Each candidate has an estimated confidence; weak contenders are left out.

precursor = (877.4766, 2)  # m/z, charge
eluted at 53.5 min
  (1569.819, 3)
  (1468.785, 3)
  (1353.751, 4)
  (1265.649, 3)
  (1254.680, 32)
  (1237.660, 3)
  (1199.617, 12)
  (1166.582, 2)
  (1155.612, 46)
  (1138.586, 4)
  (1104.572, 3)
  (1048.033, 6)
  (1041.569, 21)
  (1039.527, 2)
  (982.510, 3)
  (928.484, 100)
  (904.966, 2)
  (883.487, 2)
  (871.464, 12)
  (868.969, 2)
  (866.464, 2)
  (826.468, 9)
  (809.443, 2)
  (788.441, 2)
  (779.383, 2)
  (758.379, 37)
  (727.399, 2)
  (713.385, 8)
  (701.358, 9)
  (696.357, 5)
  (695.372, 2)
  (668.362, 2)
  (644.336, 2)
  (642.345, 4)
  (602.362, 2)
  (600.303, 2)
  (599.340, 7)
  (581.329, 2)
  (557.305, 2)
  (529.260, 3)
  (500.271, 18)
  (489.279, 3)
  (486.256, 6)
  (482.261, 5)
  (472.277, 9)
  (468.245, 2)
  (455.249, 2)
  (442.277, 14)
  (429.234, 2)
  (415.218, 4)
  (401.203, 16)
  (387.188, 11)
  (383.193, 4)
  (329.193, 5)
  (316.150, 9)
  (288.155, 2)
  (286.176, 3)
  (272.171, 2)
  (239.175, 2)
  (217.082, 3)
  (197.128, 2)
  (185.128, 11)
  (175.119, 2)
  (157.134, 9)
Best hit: AITDVVNIGIGGSDLGPR (0.99)
Molecular formula: C75H128N22O26 | Theoretical neutral mass: 1752.9370 Da | Share of listed intensity explained: 84% | Bonds covered: 16 of 17 | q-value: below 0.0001 | From protein: Glucose-6-phosphate isomerase (pgi, A0A367PP89) | Protein's organism: Cupriavidus necator | Measured neutral mass: 1752.939 Da | Residues the ladder does not order: A1-I2
Fragment annotation: {"928.48": "y10", "1155.61": "y12", "758.38": "y8", "1254.68": "y13", "1041.57": "y11", "500.27": "b5", "401.20": "b4", "442.28": "y4", "871.46": "y9", "185.13": "b2", "826.47": "b8", "316.15": "internal TDV", "701.36": "y7", "157.13": "a2", "472.28": "a5", "713.39": "b7", "599.34": "b6", "329.19": "y3", "482.26": "b5-H2O", "696.36": "b7-NH3", "1353.75": "y14", "1138.59": "y12-NH3", "415.22": "internal TDVV", "383.19": "b4-H2O", "1468.79": "y15", "1237.66": "y13-NH3", "286.18": "b3", "1569.82": "y16", "217.08": "internal TD", "809.44": "b8-NH3", "866.46": "b9-NH3", "644.34": "y6", "883.49": "b9", "695.37": "b7-H2O", "581.33": "b6-H2O", "175.12": "y1", "272.17": "y2", "557.31": "y5", "868.97": "prec-NH3++", "429.23": "internal ITDV"}

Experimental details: Organism: Cupriavidus necator H16. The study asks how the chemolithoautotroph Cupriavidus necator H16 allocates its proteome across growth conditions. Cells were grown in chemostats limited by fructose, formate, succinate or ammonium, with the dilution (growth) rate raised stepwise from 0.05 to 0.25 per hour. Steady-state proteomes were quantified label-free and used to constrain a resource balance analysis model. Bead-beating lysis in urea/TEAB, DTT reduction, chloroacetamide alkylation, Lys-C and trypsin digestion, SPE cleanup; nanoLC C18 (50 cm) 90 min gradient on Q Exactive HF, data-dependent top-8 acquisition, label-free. The sample: strain: H16 (DSM 428); genome: GCA_000009285.2; material: whole cells; setting: chemostat steady state; medium: minimal medium, ammonium limitation (fructose carbon source); dilution rate: 0.20 per hour. Cleavage enzyme: trypsin. Fragmentation: HCD; instrument: Q Exactive HF.